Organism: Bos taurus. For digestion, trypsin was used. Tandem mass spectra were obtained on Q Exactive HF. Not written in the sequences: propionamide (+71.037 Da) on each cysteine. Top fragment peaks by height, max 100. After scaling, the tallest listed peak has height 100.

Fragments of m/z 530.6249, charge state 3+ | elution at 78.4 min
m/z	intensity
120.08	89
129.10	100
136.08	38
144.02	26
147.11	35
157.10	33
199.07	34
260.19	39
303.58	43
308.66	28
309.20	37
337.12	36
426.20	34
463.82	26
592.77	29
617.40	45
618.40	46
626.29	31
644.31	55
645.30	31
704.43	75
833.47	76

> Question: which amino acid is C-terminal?
Lysine, K.

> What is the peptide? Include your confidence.
QVCEIIESPLFLK, 0.99

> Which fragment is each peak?
147.11 is y1 | 260.19 is y2 | 617.40 is y5 | 309.20 is y5^2+ | 704.43 is y6 | 833.47 is y7 | 644.31 is b5 | 129.10 is y1-H2O | 626.29 is b5-H2O | 120.08 is imm F

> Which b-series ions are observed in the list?
b5.